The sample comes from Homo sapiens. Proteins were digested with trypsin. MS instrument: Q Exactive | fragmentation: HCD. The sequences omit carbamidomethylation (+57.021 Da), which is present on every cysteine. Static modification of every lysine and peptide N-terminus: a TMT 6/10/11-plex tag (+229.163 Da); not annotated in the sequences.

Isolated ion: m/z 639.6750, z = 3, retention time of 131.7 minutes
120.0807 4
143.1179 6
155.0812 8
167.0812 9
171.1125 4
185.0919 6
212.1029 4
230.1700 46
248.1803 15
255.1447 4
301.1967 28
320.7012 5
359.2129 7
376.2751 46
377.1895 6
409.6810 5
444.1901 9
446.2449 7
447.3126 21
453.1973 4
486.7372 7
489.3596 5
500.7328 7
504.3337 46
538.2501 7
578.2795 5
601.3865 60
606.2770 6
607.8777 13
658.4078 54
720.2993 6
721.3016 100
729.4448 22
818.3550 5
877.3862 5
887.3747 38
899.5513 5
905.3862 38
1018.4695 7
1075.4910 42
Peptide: ESCDPSLGLAGPGAK (0.99)
Mods: only the fixed ones
Formula: C76[13C]8H139N19[15N]2O27S
Precursor mass error: -2.5 ppm
Bond coverage: 14 of 14
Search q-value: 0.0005
Protein: Transforming acidic coiled-coil-containing protein 1 (TACC1, O75410)
Taxon: Homo sapiens
Observed mass: 1916.003 Da
Order not shown by the fragments: none
Assignments: 143.1179 [int. LG-CO] | 155.0812 [int. GP] | 167.0812 [int. PS-H2O] | 171.1125 [int. LG] | 185.0919 [int. PS] | 212.1029 [int. GPG] | 230.1700 [intact tag] | 301.1967 [y4(2+)] | 359.2129 [b1] | 376.2751 [y1] | 446.2449 [b2] | 447.3126 [y2] | 504.3337 [y3] | 578.2795 [a3] | 601.3865 [y4] | 606.2770 [b3] | 658.4078 [y5] | 721.3016 [b4] | 729.4448 [y6] | 818.3550 [b5] | 877.3862 [a6] | 887.3747 [b6-H2O] | 899.5513 [y8] | 905.3862 [b6] | 1018.4695 [b7] | 1075.4910 [b8]